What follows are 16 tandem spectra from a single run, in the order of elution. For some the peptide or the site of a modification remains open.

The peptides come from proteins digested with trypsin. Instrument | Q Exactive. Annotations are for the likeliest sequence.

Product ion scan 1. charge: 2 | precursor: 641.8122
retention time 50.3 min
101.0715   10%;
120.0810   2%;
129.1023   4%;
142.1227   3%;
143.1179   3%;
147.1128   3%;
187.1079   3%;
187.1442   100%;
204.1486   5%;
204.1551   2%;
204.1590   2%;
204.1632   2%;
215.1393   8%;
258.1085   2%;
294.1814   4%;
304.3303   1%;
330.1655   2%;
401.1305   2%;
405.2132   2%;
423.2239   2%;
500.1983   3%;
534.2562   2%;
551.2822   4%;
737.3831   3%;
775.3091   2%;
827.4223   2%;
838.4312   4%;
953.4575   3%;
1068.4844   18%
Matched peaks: none made
Top candidate: none found

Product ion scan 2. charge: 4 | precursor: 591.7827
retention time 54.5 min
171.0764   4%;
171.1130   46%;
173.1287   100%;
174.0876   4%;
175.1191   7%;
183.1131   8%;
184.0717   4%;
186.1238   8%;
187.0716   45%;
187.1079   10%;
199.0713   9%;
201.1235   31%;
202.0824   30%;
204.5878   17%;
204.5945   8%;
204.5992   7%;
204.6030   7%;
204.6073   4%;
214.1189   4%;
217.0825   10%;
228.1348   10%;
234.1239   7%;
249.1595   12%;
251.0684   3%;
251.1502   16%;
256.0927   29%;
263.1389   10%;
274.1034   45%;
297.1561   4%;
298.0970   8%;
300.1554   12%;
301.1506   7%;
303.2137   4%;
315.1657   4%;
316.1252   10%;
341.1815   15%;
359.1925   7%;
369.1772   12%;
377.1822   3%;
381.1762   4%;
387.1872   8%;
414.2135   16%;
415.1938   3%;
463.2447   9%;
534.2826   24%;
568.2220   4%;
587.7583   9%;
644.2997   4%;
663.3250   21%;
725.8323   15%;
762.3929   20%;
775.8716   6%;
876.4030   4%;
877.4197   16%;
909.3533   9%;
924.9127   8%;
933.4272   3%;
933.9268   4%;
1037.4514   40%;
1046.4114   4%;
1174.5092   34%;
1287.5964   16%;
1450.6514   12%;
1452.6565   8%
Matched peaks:
m/z 171.1130: b2
m/z 256.0927: internal-GES-H2O
m/z 274.1034: internal-GES
m/z 297.1561: internal-SLN-H2O
m/z 300.1554: b3
m/z 301.1506: internal-SNV
m/z 303.2137: y2
m/z 315.1657: internal-SLN
m/z 316.1252: internal-NSN
m/z 359.1925: a4
m/z 369.1772: b4-H2O
m/z 377.1822: internal-NVY
m/z 387.1872: b4
m/z 414.2135: internal-YLH
m/z 415.1938: internal-NSNV
m/z 463.2447: y3
m/z 534.2826: y4
m/z 587.7583: y9^2
m/z 644.2997: y10^2
m/z 663.3250: y5
m/z 725.8323: y11^2
m/z 762.3929: y6
m/z 877.4197: y7
m/z 1037.4514: y8
m/z 1174.5092: y9
m/z 1287.5964: y10
m/z 1450.6514: y11
Top candidate: IGESLNSNVYLHC(cam)DVEAC(cam)RK [high, 99%]
Modified residues: carbamidomethylation on C13 and carbamidomethylation on C18; Molecular formula: C98H158N30O34S2; Theoretical neutral mass: 2363.0998 Da; Matched intensity: 49%

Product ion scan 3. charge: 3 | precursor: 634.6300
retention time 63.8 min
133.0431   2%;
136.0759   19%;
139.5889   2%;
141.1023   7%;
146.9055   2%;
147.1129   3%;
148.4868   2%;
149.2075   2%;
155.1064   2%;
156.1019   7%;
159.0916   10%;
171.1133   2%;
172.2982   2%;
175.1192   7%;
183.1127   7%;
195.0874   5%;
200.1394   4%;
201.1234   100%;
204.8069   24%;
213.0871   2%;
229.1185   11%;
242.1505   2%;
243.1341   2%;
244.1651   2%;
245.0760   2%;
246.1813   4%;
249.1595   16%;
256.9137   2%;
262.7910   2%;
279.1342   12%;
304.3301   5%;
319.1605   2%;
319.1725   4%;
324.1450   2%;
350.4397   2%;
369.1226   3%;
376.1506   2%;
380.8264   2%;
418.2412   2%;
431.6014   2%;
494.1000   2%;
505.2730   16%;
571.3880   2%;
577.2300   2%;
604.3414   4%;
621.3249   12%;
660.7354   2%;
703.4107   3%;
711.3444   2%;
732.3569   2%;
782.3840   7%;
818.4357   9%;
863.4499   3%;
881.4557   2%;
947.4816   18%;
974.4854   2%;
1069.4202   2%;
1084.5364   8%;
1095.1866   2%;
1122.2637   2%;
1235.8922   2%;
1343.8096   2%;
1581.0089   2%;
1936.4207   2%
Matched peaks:
m/z 159.0916: imm. W
m/z 175.1192: y1
m/z 201.1234: a2
m/z 229.1185: b2
m/z 243.1341: internal-IE
m/z 245.0760: internal-ED
m/z 319.1725: y3
m/z 324.1450: internal-WH
m/z 418.2412: y4
m/z 505.2730: y5
m/z 604.3414: y6
m/z 703.4107: y7
m/z 818.4357: y8
m/z 947.4816: y9
m/z 1084.5364: y10
Top candidate: DIEDGTWHEDVVSVSGR selected as M+1 [high, 99%]
Modified residues: none; Molecular formula: C80H121N23O31; Theoretical neutral mass: 1899.8599 Da; Matched intensity: 50%

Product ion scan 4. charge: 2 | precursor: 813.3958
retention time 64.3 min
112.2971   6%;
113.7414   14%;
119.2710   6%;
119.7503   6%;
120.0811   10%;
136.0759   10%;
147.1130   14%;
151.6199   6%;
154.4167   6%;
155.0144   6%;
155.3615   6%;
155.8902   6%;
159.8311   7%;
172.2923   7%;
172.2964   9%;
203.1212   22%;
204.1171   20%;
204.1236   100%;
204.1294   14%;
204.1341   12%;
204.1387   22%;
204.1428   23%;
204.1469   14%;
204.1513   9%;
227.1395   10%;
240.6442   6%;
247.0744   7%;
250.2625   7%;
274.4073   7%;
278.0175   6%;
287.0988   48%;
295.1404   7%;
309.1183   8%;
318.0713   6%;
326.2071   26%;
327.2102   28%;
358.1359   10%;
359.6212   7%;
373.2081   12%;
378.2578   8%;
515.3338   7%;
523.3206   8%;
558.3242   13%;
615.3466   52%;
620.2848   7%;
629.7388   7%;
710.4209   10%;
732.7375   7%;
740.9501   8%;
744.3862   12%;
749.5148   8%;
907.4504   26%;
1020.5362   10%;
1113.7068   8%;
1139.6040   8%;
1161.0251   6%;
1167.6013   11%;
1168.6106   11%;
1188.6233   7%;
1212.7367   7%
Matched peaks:
m/z 120.0811: imm. F
m/z 136.0759: imm. Y
m/z 147.1130: y1
m/z 287.0988: b3
m/z 358.1359: b4
m/z 558.3242: y6
m/z 615.3466: y7
m/z 744.3862: y8
m/z 907.4504: y9
m/z 1020.5362: y10
m/z 1167.6013: y11
m/z 1168.6106: y11 isotope
Top candidate: N(deam)GNATFLYEGPGTGVK [medium, 70%]; alternatively NGN(deam)ATFLYEGPGTGVK [very low, 20%]

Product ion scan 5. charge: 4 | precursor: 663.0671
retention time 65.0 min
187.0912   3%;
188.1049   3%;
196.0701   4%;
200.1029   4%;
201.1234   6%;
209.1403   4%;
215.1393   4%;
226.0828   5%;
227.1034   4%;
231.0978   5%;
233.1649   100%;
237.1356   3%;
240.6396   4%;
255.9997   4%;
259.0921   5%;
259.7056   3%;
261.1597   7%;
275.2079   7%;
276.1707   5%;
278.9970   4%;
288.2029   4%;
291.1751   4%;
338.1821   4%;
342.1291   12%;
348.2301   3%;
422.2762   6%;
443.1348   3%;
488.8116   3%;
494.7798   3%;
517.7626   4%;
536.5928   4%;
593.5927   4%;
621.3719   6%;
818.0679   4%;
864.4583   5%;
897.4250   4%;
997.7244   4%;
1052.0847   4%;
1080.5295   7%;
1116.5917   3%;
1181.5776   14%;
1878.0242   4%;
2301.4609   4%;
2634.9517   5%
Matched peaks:
m/z 200.1029: internal-AQ
m/z 201.1234: internal-TV
m/z 209.1403: internal-VH-CO
m/z 231.0978: internal-ET
m/z 233.1649: a2
m/z 237.1356: internal-VH
m/z 259.0921: internal-EE
m/z 261.1597: b2
m/z 275.2079: y2
m/z 276.1707: internal-FK
m/z 338.1821: internal-TVH
m/z 422.2762: y3
m/z 621.3719: y5
m/z 864.4583: y7
m/z 897.4250: y16^2
m/z 1080.5295: y9
m/z 1181.5776: y10
Top candidate: FIEETVHGMVGHMTSENEAQFKK [fairly high, 90%]
Modified residues: none; Molecular formula: C115H177N31O37S2; Theoretical neutral mass: 2648.2363 Da; Matched intensity: 63%

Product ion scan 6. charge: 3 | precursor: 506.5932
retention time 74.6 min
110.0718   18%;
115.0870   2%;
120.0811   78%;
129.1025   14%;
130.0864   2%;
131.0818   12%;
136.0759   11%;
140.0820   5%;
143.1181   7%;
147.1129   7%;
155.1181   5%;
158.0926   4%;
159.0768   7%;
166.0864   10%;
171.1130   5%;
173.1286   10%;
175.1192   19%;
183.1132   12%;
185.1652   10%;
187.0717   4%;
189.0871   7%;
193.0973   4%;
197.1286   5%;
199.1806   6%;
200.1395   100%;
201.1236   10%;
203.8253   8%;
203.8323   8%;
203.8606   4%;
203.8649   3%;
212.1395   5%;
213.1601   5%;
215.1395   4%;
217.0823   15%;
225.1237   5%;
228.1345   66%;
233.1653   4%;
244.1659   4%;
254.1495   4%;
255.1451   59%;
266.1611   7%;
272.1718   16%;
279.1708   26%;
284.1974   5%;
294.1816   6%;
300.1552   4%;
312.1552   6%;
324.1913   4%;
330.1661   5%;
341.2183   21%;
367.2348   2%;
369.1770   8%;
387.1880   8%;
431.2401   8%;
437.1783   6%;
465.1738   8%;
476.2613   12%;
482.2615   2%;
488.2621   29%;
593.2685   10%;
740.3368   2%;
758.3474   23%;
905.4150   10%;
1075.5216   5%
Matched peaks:
m/z 110.0718: imm. H
m/z 120.0811: imm. F
m/z 166.0864: y1
m/z 197.1286: b2-H2O
m/z 215.1395: b2
m/z 284.1974: internal-LGI
m/z 294.1816: y2
m/z 312.1552: b3-H2O
m/z 330.1661: b3
m/z 387.1880: internal-TDLG
m/z 431.2401: y3
m/z 465.1738: internal-PDDH
m/z 482.2615: b5-H2O
m/z 593.2685: internal-PDDHK
m/z 740.3368: y6-H2O
m/z 758.3474: y6
m/z 905.4150: y7
m/z 1075.5216: y9
Top candidate: ITDLGIFPDDHKF [high, 99%]
Modified residues: none; Molecular formula: C71H104N16O21; Theoretical neutral mass: 1516.7562 Da; Matched intensity: 26%

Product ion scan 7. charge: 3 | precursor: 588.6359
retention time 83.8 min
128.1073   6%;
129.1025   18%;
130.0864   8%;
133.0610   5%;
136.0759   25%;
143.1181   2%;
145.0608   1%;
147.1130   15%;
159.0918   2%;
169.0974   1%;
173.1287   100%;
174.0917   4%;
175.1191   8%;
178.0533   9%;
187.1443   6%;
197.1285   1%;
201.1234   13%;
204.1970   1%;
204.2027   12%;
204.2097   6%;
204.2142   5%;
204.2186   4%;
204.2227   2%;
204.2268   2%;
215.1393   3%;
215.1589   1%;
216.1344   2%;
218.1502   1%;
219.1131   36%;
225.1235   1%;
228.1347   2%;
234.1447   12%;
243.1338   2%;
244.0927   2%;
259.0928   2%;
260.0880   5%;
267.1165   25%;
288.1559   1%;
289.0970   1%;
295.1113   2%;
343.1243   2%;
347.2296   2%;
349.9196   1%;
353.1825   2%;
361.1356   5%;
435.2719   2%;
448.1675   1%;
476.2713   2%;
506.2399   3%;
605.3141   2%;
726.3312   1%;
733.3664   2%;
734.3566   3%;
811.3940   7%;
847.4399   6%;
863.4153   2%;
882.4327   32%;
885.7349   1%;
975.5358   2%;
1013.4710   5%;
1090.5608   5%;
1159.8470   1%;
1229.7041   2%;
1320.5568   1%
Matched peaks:
m/z 129.1025: y1-H2O
m/z 130.0864: y1-NH3
m/z 147.1130: y1
m/z 173.1287: a2
m/z 201.1234: b2
m/z 216.1344: y2-H2O
m/z 234.1447: y2
m/z 260.0880: internal-SGN(deam)
m/z 288.1559: b3
m/z 347.2296: y3
m/z 361.1356: internal-SGN(deam)T
m/z 476.2713: y4
m/z 605.3141: y5
m/z 734.3566: y6
m/z 847.4399: y7
m/z 975.5358: y8
m/z 1090.5608: y9
Top candidate: SLSGN(deam)TLDKLEEELSK [fairly high, 90%]
Modified residues: deamidation on N5; Molecular formula: C74H126N18O31; Theoretical neutral mass: 1762.8836 Da; Matched intensity: 45%

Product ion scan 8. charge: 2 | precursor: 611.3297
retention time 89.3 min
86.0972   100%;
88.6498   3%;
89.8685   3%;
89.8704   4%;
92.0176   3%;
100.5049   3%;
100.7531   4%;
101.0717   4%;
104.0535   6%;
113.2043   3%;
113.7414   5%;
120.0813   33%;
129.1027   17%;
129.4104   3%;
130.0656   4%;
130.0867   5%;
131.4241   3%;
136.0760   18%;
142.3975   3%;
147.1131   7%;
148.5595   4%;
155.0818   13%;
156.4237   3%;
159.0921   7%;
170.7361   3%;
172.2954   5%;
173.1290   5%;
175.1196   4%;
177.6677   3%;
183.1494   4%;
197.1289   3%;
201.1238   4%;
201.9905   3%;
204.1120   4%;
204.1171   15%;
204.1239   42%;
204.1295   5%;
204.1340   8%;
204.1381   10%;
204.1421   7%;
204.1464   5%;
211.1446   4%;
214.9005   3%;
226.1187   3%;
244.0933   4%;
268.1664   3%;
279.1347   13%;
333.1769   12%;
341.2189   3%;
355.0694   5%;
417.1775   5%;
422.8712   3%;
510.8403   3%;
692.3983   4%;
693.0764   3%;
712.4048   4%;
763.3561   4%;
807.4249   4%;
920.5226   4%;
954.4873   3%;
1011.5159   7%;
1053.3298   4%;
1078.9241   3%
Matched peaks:
m/z 86.0972: imm. L/I
m/z 120.0813: imm. F
m/z 129.1027: y1-H2O
m/z 130.0867: y1-NH3
m/z 147.1131: y1
m/z 183.1494: a2
m/z 211.1446: b2
m/z 268.1664: b3
m/z 333.1769: y3
m/z 417.1775: internal-PGFD
m/z 692.3983: y6
m/z 807.4249: y7
m/z 954.4873: y8
m/z 1011.5159: y9
Top candidate: LPGFDVFLADK [fairly high, 85%]
Modified residues: none; Molecular formula: C59H88N12O16; Theoretical neutral mass: 1220.6441 Da; Matched intensity: 42%

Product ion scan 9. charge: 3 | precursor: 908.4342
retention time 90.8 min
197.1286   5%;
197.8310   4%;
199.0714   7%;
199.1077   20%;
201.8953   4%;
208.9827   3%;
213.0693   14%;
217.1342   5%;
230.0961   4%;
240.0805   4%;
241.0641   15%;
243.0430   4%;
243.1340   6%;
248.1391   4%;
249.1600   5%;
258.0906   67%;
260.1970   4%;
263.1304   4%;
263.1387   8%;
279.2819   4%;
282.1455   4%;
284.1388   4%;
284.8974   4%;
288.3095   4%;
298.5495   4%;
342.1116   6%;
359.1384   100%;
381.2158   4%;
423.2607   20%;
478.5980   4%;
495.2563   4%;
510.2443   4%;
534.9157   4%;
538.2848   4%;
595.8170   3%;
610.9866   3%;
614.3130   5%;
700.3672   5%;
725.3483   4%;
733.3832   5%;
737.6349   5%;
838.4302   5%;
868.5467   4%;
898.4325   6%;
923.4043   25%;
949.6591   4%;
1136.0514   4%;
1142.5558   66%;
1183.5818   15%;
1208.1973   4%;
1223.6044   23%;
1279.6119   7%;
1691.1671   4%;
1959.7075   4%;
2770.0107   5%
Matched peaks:
m/z 199.1077: internal-PT
m/z 230.0961: a2
m/z 240.0805: b2-H2O
m/z 243.1340: internal-EL
m/z 258.0906: b2
m/z 260.1970: y2
m/z 282.1455: internal-PPS
m/z 359.1384: b3
m/z 381.2158: internal-PPSV
m/z 423.2607: y3
m/z 495.2563: internal-PPSVN
m/z 538.2848: y4
m/z 898.4325: y7
m/z 1142.5558: y9
m/z 1279.6119: y10
Top candidate: C(cam)PTPPSVNTELTFHPFSC(cam)LDYLK [fairly high, 90%]
Modified residues: carbamidomethylation on C1 and carbamidomethylation on C18; Molecular formula: C123H183N29O37S2; Theoretical neutral mass: 2722.2771 Da; Matched intensity: 57%

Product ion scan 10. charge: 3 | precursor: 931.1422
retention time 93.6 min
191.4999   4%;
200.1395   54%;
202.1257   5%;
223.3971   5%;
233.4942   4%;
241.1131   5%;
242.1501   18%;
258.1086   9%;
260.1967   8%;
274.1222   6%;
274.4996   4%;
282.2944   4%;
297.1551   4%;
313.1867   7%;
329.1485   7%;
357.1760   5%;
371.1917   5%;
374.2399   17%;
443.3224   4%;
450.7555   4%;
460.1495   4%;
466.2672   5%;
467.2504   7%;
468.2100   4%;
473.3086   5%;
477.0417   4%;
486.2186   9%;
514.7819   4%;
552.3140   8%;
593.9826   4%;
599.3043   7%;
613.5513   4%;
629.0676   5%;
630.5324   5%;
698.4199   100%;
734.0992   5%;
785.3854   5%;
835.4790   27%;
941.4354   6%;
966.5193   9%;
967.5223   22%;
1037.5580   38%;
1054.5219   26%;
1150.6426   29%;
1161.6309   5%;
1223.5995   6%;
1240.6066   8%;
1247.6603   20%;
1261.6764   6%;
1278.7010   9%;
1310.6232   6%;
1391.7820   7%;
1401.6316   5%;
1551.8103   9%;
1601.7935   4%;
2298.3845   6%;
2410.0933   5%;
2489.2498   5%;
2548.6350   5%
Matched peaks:
m/z 200.1395: internal-AK
m/z 242.1501: internal-IQ
m/z 260.1967: y2
m/z 274.1222: internal-C(cam)I
m/z 313.1867: internal-QLA
m/z 357.1760: internal-PTGT
m/z 374.2399: y3
m/z 473.3086: y4
m/z 486.2186: internal-PTGTE
m/z 552.3140: internal-PQVNL
m/z 599.3043: internal-PTGTEL
m/z 698.4199: y6
m/z 835.4790: y7
m/z 941.4354: b9
m/z 966.5193: y8
m/z 1037.5580: y9
m/z 1054.5219: b10
m/z 1150.6426: y10
m/z 1240.6066: b11
m/z 1261.6764: y11-NH3
m/z 1278.7010: y11
m/z 1391.7820: y12
m/z 1551.8103: y13
Top candidate: C(pyrocam)IAKPTGTELWC(cam)IQLAMHPQVNLK [medium, 65%]

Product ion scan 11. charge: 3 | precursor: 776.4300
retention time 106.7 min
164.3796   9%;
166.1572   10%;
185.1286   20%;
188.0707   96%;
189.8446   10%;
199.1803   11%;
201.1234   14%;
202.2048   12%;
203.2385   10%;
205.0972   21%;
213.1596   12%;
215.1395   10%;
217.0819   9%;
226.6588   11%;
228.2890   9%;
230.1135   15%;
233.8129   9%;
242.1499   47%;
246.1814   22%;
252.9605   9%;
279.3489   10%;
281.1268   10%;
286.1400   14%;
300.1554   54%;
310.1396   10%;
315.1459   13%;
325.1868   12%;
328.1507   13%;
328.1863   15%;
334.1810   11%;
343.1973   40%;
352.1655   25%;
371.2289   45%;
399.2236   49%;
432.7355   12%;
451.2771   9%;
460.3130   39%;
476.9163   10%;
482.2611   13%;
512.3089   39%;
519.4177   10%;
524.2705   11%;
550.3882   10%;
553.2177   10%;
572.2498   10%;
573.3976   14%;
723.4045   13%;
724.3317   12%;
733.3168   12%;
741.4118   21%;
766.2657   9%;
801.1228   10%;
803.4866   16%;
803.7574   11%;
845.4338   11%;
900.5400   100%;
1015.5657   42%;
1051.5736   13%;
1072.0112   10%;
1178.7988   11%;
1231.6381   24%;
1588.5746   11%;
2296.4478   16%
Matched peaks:
m/z 185.1286: b2
m/z 246.1814: y2
m/z 286.1400: internal-ADV
m/z 300.1554: b3
m/z 310.1396: internal-PTE-H2O
m/z 325.1868: internal-LTQ-H2O
m/z 328.1507: internal-PTE
m/z 328.1863: internal-DVL
m/z 343.1973: internal-LTQ
m/z 371.2289: a4
m/z 399.2236: b4
m/z 460.3130: y4
m/z 512.3089: b5
m/z 573.3976: y5
m/z 723.4045: b7-H2O
m/z 741.4118: b7
m/z 803.4866: y7
m/z 900.5400: y8
m/z 1015.5657: y9
m/z 1231.6381: y11
Top candidate: IADVLTQLLQSEDPTELTIVK selected as M+1 [high, 98%]
Modified residues: none; Molecular formula: C103H176N24O36; Theoretical neutral mass: 2325.2679 Da; Matched intensity: 49%

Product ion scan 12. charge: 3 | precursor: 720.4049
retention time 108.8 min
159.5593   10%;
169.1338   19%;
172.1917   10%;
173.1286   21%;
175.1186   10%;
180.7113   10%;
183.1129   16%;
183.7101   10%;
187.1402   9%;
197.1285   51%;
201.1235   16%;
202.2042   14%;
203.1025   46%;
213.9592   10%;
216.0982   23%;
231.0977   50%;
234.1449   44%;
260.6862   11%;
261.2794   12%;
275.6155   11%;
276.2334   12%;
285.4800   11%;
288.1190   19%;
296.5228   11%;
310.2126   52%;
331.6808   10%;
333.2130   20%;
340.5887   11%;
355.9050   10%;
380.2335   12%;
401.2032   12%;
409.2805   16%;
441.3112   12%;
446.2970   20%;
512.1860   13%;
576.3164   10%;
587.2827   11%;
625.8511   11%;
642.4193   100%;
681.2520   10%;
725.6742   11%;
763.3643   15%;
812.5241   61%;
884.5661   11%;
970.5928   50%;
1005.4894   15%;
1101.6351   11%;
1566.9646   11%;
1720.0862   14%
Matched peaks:
m/z 216.0982: internal-SAG
m/z 234.1449: y2
m/z 310.2126: internal-LPV
m/z 333.2130: y3
m/z 401.2032: internal-EALS
m/z 409.2805: internal-PVLV
m/z 446.2970: y4
m/z 642.4193: y6
m/z 812.5241: y8
m/z 970.5928: y10
Top candidate: TDGFGLIGLEALSAGLPVLVSK selected as M+2 [fairly high, 90%]
Modified residues: none; Molecular formula: C99H165N23O30; Theoretical neutral mass: 2156.2093 Da; Matched intensity: 41%

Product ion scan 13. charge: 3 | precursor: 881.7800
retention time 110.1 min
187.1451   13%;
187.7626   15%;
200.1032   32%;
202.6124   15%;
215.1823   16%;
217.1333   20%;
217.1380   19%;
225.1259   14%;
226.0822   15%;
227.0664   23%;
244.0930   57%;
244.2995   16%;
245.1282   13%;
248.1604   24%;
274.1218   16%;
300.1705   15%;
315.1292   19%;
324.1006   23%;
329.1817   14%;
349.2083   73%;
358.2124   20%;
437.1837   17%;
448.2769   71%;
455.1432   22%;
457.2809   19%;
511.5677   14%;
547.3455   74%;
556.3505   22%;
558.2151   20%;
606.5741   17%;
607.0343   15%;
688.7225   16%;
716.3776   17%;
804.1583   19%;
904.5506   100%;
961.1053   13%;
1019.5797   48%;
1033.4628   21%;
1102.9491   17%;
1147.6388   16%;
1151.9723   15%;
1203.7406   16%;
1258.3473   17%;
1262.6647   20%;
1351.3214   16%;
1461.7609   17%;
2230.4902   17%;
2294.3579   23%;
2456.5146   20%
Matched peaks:
m/z 217.1380: a2
m/z 248.1604: y2
m/z 315.1292: internal-AQD
m/z 349.2083: y3
m/z 358.2124: internal-PFI
m/z 437.1837: internal-YC(cam)L
m/z 448.2769: y4
m/z 455.1432: internal-MYC(cam)
m/z 457.2809: internal-PFIV
m/z 547.3455: y5
m/z 556.3505: internal-PFIVV
m/z 904.5506: y8
m/z 1019.5797: y9
m/z 1147.6388: y10
m/z 1262.6647: y11
m/z 1461.7609: y13
Top candidate: LMYC(cam)LWTTIAQDQDPFIVVTTK [fairly high, 90%]
Modified residues: carbamidomethylation on C4; Molecular formula: C121H187N27O35S2; Theoretical neutral mass: 2642.3124 Da; Matched intensity: 49%

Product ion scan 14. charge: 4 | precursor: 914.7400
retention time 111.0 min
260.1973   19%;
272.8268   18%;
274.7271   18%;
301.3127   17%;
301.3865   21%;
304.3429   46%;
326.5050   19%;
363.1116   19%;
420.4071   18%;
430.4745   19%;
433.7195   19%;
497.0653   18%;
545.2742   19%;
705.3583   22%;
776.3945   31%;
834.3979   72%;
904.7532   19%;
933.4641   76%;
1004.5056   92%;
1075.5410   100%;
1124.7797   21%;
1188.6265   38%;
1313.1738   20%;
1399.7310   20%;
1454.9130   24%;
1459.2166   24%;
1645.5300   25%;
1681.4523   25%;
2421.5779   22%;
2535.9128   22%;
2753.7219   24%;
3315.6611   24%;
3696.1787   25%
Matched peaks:
m/z 260.1973: y2
m/z 705.3583: y6
m/z 776.3945: b7
m/z 834.3979: y7
m/z 933.4641: y8
m/z 1004.5056: y9
m/z 1075.5410: y10
m/z 1188.6265: y11
Top candidate: ITNTFAQPGRASGKPITDLTVAQ(deam)VLAAVESDGWLK [low, 45%]; alternatively ITNTFAQPGRASGKPITDLTVAQVLAAVESDGWLK selected as M+1 [very low, 5%]; alternatively ITN(deam)TFAQPGRASGKPITDLTVAQVLAAVESDGWLK [very low, 5%]
Either deamidation, or the instrument picked a heavier isotope.

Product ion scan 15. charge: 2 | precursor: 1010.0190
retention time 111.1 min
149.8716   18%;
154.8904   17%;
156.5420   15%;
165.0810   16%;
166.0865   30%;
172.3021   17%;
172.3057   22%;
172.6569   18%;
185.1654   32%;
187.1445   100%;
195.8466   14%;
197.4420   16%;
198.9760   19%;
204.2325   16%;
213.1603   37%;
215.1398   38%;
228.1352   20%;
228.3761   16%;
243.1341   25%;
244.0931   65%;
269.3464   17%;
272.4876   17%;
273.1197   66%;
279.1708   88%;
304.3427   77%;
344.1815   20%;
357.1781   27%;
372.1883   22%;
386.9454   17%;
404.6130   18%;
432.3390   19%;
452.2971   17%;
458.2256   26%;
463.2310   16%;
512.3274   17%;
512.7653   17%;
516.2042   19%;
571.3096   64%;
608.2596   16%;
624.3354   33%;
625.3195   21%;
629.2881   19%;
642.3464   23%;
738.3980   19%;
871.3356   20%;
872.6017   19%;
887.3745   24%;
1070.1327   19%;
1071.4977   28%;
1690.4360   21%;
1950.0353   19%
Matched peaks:
m/z 166.0865: y1
m/z 187.1445: a2
m/z 215.1398: b2
m/z 273.1197: internal-SNA
m/z 279.1708: y2
m/z 344.1815: b3
m/z 357.1781: internal-LEN
m/z 372.1883: internal-SNAV
m/z 458.2256: b4
m/z 571.3096: b5
m/z 624.3354: b6-H2O
m/z 625.3195: b6-NH3
m/z 642.3464: b6
m/z 738.3980: b7-NH3
Top candidate: TLENLALEEIDQSNAVLF [fairly high, 90%]
Modified residues: none; Molecular formula: C89H143N21O32; Theoretical neutral mass: 2018.0208 Da; Matched intensity: 41%

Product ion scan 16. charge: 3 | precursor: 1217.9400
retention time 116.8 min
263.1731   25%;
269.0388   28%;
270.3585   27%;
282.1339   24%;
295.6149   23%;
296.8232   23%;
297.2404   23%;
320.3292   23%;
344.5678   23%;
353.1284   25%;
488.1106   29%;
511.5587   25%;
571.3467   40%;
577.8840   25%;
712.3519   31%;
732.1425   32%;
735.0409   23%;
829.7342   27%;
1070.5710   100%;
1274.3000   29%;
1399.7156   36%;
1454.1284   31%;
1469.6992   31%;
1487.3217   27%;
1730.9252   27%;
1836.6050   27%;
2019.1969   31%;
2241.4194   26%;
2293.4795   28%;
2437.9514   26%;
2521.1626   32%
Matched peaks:
m/z 571.3467: y5
m/z 712.3519: b6
m/z 1070.5710: y10
m/z 1469.6992: b12
Top candidate: FQDALHSLEEWLPSVEEAVAAQEPISSDPEVVK selected as M+2 [low, 60%]